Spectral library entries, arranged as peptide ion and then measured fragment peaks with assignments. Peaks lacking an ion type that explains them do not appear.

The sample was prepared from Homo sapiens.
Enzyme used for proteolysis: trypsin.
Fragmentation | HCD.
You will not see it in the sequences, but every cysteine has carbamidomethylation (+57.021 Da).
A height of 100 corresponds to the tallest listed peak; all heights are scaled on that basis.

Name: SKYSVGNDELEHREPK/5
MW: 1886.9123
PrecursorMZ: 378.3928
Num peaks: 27
129.103 68 y1-18
136.077 56 imm(Y)
147.114 14 y1
172.073 27 GN internal
216.135 22 b2
226.156 16 y2-18
244.168 76 y2
245.078 14 DE internal
333.689 45 y5^2
361.189 24 b3-18
384.863 8 y9^3
389.210 26 y6-18^2
398.212 44 y6^2
407.196 18 YSVG internal
423.213 15 EHR internal
448.222 34 b4-18
454.754 96 y7^2
466.234 87 b4
510.271 43 y8-18^2
519.278 23 y8^2
529.312 8 y4
567.785 20 y9-18^2
576.789 100 y9^2
625.300 29 y10-17^2
662.320 22 y11^2
666.371 33 y5
795.412 17 y6
Est. probability: 0.99

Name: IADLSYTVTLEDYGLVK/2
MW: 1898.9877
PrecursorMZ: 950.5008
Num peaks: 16
102.055 27 imm(E)
129.102 98 y1-18
130.086 9 y1-17
136.075 62 imm(Y)
147.112 29 y1
157.133 33 a2
185.128 34 b2
300.154 100 b3
334.176 10 YGL internal
416.286 20 y4
579.344 23 y5
694.372 11 y6
746.367 8 b7-18
823.410 9 y7
1037.541 8 y9
1237.652 20 y11
Est. probability: 0.99